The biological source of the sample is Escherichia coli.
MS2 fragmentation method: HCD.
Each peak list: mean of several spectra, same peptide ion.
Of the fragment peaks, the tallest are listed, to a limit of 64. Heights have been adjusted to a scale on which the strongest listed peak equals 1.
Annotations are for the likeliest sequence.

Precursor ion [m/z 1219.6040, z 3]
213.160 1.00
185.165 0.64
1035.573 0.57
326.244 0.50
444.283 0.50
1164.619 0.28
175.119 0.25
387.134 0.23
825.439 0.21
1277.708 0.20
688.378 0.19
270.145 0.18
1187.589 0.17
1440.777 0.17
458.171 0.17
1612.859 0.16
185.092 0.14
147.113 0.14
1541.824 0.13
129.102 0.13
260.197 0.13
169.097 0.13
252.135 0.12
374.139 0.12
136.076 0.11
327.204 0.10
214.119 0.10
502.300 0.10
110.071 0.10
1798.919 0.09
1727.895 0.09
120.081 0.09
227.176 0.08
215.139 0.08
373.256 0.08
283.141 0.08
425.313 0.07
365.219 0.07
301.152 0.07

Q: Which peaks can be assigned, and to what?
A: y1 = 175.12; y3 = 373.26; y4 = 502.30; y5 = 688.38; y6 = 825.44; y8 = 1035.57; y9 = 1164.62; y10 = 1277.71; y11 = 1440.78; y12 = 1541.82; y13 = 1612.86; y14 = 1727.90; y15 = 1798.92; b2 = 213.16; b3 = 326.24; b4 = 425.31; a2 = 185.17; PA internal = 169.10; VN internal = 214.12; TI internal = 215.14; IL internal = 227.18; PAT-H2O internal = 252.14; PAT internal = 270.15; NPA internal = 283.14; VNS internal = 301.15; LVN internal = 327.20; PEM[+15.9949] internal = 374.14; H immonium = 110.07; Y immonium = 136.08

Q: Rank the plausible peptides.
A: {"VILVNSNPATIM[+15.9949]TDPEM[+15.9949]ADATYIEPIHWEVVR": 0.99}

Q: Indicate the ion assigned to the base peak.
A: m/z 213.160 is assigned as b2, that is, the first 2 residues (VI), charge 1+.

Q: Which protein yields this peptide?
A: Carbamoyl phosphate synthase large chain (carB, P00968), residues 44 to 75.